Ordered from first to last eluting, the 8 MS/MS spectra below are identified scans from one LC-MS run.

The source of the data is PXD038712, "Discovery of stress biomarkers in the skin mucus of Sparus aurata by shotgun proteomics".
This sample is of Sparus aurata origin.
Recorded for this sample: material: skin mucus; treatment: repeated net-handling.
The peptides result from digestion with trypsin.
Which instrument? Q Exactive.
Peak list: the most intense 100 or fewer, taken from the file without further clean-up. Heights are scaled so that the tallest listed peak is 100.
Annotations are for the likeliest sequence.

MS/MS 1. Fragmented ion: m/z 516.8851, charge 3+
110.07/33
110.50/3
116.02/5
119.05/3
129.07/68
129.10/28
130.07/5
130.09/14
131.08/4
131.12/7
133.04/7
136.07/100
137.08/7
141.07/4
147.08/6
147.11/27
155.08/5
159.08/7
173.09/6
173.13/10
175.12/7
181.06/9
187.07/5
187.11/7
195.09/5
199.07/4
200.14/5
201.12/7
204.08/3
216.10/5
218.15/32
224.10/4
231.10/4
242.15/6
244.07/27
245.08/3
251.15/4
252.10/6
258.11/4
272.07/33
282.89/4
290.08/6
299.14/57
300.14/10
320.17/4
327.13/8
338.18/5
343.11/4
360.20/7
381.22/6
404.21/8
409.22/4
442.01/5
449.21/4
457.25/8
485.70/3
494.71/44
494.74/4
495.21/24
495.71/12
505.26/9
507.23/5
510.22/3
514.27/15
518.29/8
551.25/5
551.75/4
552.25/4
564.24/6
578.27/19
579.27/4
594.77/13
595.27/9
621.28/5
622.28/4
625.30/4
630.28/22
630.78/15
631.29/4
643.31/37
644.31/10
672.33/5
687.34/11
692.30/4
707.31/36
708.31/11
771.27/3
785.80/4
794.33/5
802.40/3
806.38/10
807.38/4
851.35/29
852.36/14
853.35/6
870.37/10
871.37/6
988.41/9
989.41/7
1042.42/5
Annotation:
110.07: imm H
129.10: y1-H2O
130.09: y1-NH3
133.04: imm C(cam)
147.11: y1
200.14: y2-H2O
201.12: y2-NH3
218.15: y2
258.11: internal GEA
272.07: b2-H2O
290.08: b2
320.17: internal SLH-H2O
338.18: internal SLH
343.11: b3-H2O
404.21: y4
409.22: internal ASLH
485.70: y9-H2O 2+
494.71: y9 2+
495.21: y9 2+ 13C
495.71: y9 2+ 13C2
505.26: y5
551.25: y10 2+
551.75: y10 2+ 13C
552.25: y10 2+ 13C2
594.77: y11 2+
595.27: y11 2+ 13C
621.28: y12-H2O 2+
630.28: y12 2+
630.78: y12 2+ 13C
631.29: y12 2+ 13C2
794.33: y7
851.35: y8
852.36: y8 13C
853.35: y8 13C2
988.41: y9
989.41: y9 13C
Top hit: EC(cam)ASLHGC(cam)ETGEAK, 99%
Calculated monoisotopic mass: 1547.6344 Da; Share of listed intensity explained: 41%; Bonds covered: 10 of 13

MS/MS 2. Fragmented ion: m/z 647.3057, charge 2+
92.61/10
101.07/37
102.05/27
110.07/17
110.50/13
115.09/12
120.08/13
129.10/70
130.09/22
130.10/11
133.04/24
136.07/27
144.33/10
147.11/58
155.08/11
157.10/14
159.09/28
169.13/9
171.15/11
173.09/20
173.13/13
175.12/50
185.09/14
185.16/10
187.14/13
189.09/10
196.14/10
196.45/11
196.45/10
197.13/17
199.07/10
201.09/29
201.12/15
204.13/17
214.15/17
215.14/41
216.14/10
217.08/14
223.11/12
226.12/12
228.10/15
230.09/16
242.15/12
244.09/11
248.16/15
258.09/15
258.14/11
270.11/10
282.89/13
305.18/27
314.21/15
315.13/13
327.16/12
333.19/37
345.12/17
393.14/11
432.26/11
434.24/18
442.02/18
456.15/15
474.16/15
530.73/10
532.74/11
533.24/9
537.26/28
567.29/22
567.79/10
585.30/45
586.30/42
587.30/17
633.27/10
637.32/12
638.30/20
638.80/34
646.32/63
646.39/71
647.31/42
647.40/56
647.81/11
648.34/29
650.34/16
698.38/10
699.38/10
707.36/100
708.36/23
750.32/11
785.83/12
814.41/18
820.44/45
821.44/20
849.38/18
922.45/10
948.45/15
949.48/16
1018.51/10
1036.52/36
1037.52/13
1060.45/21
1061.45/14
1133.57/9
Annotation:
102.05: imm E
133.04: a1
175.12: y1
230.09: a2
258.09: b2
258.14: internal GLS
345.12: b3
456.15: b4-H2O
474.16: b4
537.26: y5
567.29: y11 2+
567.79: y11 2+ 13C
638.30: p-H2O 2+
650.34: y6
707.36: y7
708.36: y7 13C
820.44: y8
821.44: y8 13C
949.48: y9
1018.51: y10-H2O
1036.52: y10
1037.52: y10 13C
1133.57: y11
Top hit: C(cam)PSELGLSSTSR, 99%
Calculated monoisotopic mass: 1292.6031 Da; Share of listed intensity explained: 27%; Bonds covered: 8 of 11

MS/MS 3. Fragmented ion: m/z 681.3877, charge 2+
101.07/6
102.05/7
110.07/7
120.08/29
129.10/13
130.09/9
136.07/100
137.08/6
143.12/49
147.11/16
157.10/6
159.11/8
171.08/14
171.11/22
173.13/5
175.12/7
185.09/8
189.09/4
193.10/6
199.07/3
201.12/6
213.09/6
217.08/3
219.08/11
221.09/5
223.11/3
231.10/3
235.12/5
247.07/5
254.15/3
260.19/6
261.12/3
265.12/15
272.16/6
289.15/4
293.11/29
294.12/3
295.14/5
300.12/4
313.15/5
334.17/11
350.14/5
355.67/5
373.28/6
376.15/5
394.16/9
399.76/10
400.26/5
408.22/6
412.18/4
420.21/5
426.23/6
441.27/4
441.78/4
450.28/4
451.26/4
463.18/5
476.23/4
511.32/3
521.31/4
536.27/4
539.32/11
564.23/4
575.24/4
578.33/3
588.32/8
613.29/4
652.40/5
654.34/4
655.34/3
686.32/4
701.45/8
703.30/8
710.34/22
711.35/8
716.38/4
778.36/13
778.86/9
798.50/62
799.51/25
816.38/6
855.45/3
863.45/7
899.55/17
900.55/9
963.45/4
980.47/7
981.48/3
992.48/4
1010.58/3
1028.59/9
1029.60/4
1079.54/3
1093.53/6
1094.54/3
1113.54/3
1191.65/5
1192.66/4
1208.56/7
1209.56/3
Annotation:
102.05: imm E
129.10: y1-H2O
130.09: y1-NH3
136.07: imm Y
137.08: imm Y 13C
143.12: a2
147.11: y1
171.11: b2
213.09: internal ET-H2O
231.10: internal ET
260.19: y2
265.12: internal YE-CO
293.11: internal YE
294.12: internal YE 13C
313.15: internal TPGG
334.17: b3
373.28: y3
376.15: internal YET-H2O
394.16: internal YET
399.76: y8 2+
400.26: y8 2+ 13C
426.23: internal PGGTI
441.27: y9-H2O 2+
441.78: y9-H2O 2+ 13C
450.28: y9 2+
539.32: internal PGGTIL
701.45: y7
798.50: y8
799.51: y8 13C
899.55: y9
900.55: y9 13C
1010.58: y10-H2O
1028.59: y10
1029.60: y10 13C
1191.65: y11
1192.66: y11 13C
Top hit: GIYETPGGTILLK, 99%
Calculated monoisotopic mass: 1360.7602 Da; Share of listed intensity explained: 58%; Bonds covered: 8 of 12
Probably co-isolated: GITSEPSYDTEFQHYLR, charge 3, m/z 681.65; its peaks: y1 175.12, b3 272.16, y3 451.26, y4 588.32, y5 716.38, y6 863.45, y7 992.48, y8 1093.53, y9 1208.56

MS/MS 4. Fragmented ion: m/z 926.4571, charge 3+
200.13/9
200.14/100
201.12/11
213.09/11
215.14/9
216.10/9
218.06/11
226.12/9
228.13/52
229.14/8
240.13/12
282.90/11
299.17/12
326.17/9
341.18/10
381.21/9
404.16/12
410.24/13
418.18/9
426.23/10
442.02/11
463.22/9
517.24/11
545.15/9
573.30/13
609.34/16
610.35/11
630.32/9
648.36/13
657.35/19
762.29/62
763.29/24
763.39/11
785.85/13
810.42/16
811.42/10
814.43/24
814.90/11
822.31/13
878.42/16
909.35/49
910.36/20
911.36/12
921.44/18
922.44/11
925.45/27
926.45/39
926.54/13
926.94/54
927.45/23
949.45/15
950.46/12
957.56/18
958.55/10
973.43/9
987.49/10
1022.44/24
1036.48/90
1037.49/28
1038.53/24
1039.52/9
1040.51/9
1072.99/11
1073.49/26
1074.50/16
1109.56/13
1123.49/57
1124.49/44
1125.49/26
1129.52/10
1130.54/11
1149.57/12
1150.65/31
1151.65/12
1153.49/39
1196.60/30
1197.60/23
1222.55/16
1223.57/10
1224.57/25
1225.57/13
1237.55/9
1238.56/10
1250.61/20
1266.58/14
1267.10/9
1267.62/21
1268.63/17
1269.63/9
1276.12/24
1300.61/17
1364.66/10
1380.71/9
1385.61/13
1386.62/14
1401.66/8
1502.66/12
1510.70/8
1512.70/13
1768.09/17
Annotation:
200.14: a2
228.13: b2
229.14: b2 13C
299.17: b3
648.36: y6
763.39: y7
814.90: b15 2+
878.42: y8
926.45: p 3+
949.45: y9
950.46: y9 13C
1036.48: y10
1037.49: y10 13C
1149.57: y11
1250.61: y12
1267.10: y24-NH3 2+
1300.61: b12
1364.66: y13
1510.70: b14-NH3
Top hit: NIADDYIHVSATLNTISADDSTANKK, 90%
Calculated monoisotopic mass: 2776.3515 Da; Share of listed intensity explained: 26%; Bonds covered: 11 of 25

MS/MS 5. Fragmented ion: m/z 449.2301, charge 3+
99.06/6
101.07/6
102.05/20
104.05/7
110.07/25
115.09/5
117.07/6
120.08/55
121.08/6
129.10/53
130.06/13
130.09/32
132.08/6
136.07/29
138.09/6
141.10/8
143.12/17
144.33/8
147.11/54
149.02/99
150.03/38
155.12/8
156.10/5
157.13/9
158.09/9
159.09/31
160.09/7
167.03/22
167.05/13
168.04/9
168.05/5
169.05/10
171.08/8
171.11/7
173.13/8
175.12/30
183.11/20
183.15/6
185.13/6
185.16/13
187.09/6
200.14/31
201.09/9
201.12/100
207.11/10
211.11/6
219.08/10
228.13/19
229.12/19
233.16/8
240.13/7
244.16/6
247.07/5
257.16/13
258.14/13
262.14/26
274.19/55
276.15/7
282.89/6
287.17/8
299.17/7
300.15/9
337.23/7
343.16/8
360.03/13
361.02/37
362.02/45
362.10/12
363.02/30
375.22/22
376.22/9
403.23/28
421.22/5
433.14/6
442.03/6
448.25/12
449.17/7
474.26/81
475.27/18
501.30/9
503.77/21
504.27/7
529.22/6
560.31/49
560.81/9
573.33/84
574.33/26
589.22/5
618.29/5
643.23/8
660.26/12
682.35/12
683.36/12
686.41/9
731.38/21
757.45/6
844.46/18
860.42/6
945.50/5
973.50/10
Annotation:
102.05: imm E
104.05: imm M
158.09: y1-NH3
175.12: y1
200.14: a2
211.11: b2-NH3
228.13: b2
257.16: y2-NH3
274.19: y2
287.17: y5 2+
300.15: internal DAI
343.16: b3
362.10: internal DMD
403.23: y3
433.14: internal DMDA
474.26: y4
475.27: y4 13C
573.33: y5
574.33: y5 13C
589.22: b5
643.23: b6-NH3
660.26: b6
686.41: y6
757.45: y7
Top hit: NLDMDAIVAEVR, 99%
Calculated monoisotopic mass: 1344.6708 Da; Share of listed intensity explained: 29%; Bonds covered: 9 of 11

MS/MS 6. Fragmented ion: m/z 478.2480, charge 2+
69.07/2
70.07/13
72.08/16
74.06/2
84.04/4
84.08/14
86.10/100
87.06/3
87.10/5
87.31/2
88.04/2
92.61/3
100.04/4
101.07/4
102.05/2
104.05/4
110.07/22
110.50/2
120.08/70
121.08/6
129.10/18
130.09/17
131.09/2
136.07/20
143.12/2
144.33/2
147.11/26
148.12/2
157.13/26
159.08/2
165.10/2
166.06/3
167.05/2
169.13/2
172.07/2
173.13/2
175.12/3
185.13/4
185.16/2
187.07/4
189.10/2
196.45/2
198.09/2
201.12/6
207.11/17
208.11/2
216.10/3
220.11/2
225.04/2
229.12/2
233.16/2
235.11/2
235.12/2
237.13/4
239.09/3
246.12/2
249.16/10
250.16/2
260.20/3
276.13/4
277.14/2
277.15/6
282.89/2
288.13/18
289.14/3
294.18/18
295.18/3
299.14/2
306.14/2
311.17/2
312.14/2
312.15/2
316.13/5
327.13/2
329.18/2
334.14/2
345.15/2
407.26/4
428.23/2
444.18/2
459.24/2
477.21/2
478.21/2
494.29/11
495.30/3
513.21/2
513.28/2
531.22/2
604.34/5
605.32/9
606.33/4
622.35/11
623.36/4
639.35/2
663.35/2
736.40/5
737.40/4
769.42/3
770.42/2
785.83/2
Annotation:
84.04: imm Q-NH3
84.08: imm K-NH3
86.10: imm L/I
87.10: imm L/I 13C
100.04: b1
101.07: imm Q
120.08: imm F
121.08: imm F 13C
129.10: y1-H2O
130.09: y1-NH3
131.09: y1-NH3 13C
147.11: y1
148.12: y1 13C
159.08: a2
173.13: internal SL-CO
187.07: b2
198.09: internal QS-H2O
201.12: internal SL
207.11: internal SF-CO
208.11: internal SF-CO 13C
216.10: internal QS
235.11: internal SF
276.13: internal FQ
277.14: internal FQ 13C
277.15: y2-NH3
294.18: y2
295.18: y2 13C
306.14: a3
311.17: internal QSL-H2O
316.13: b3-H2O
329.18: internal QSL
334.14: b3
407.26: y3
444.18: b4-H2O
494.29: y4
495.30: y4 13C
531.22: b5-H2O
604.34: y5-H2O
605.32: y5-NH3
606.33: y5-NH3 13C
622.35: y5
623.36: y5 13C
769.42: y6
770.42: y6 13C
Top hit: (ac)-GSFQSLFK, 99%
Calculated monoisotopic mass: 954.4811 Da; Share of listed intensity explained: 63%; Bonds covered: 7 of 7

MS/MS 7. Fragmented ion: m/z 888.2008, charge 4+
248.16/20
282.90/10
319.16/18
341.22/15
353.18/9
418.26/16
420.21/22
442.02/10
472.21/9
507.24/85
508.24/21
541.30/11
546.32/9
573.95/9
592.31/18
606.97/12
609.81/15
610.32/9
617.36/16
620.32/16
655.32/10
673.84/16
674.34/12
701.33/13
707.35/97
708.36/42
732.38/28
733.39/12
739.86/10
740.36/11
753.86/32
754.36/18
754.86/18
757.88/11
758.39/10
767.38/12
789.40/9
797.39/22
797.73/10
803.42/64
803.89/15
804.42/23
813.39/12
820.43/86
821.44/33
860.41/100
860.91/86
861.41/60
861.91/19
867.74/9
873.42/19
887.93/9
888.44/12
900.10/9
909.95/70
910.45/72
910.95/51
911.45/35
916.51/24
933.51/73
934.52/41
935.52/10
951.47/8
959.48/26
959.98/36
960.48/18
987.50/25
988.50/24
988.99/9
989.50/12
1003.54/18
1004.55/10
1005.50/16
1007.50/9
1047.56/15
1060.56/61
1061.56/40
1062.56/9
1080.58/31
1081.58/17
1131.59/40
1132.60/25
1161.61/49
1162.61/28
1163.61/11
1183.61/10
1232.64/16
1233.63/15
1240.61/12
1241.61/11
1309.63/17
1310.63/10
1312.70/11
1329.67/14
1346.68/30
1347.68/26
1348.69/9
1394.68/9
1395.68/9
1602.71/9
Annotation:
319.16: y3
420.21: y4
507.24: y5
508.24: y5 13C
541.30: b6
573.95: b16 3+
592.31: b12 2+
606.97: b17 3+
620.32: y6
673.84: b13 2+
674.34: b13 2+ 13C
707.35: y7
708.36: y7 13C
753.86: b14 2+
754.36: b14 2+ 13C
754.86: b14 2+ 13C2
803.42: y8-NH3
804.42: y8-NH3 13C
820.43: y8
821.44: y8 13C
860.41: b16 2+
860.91: b16 2+ 13C
861.41: b16 2+ 13C2
861.91: b16 2+ 13C3
909.95: b17 2+
910.45: b17 2+ 13C
910.95: b17 2+ 13C2
911.45: b17 2+ 13C3
916.51: y9-NH3
933.51: y9
934.52: y9 13C
935.52: y9 13C2
959.48: b18 2+
959.98: b18 2+ 13C
987.50: b10
988.50: b10 13C
989.50: b10 13C2
1047.56: y10
1161.61: y11
1162.61: y11 13C
1163.61: y11 13C2
1183.61: b12
1232.64: y12
1233.63: y12 13C
1329.67: y13-NH3
1346.68: b13
1347.68: b13 13C
1348.69: b13 13C2
Top hit: TPLSAAAHTHPVYC(cam)VNVVGTQNANNLISISTDGK, 99%
Calculated monoisotopic mass: 3548.7682 Da; Share of listed intensity explained: 68%; Bonds covered: 18 of 33
Probably co-isolated: VIQVHDQIFC(cam)C(cam)MAGSLADAQAVTK, charge 3, m/z 888.10; its peaks: y2 248.16, b3 341.22, y4 418.26, y5 546.32, y6 617.36, y7 732.38, y10 1003.54, y11 1060.56, b9 1080.58, y12 1131.59, b10 1240.61, b13 1602.71

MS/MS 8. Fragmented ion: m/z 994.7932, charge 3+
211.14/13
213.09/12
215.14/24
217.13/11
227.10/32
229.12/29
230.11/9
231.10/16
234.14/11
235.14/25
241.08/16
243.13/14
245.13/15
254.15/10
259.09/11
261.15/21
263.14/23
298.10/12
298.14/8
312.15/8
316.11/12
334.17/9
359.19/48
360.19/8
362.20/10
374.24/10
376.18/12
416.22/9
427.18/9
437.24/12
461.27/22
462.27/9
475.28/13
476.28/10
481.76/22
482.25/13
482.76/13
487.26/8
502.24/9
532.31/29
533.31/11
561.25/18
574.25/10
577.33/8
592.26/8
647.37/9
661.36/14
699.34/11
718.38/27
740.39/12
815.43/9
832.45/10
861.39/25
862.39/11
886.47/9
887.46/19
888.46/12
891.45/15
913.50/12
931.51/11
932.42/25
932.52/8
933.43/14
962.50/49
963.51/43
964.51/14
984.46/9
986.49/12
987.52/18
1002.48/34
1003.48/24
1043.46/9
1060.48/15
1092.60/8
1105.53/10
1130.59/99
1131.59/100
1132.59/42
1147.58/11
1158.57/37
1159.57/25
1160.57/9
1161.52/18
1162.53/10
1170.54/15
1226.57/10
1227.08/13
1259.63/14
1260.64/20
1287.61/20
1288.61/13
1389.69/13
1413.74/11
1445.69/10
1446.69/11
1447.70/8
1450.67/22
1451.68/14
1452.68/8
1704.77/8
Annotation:
215.14: a2
243.13: b2
359.19: y3
360.19: y3 13C
561.25: y5
661.36: b6-H2O
861.39: y8
862.39: y8 13C
932.42: y9
933.43: y9 13C
1043.46: y10-NH3
1060.48: y10
1161.52: y11
1162.53: y11 13C
Top hit: ELPEPLMTFGLYDEWTQASNVSDPDK, 90%
Calculated monoisotopic mass: 2981.3641 Da; Share of listed intensity explained: 15%; Bonds covered: 7 of 25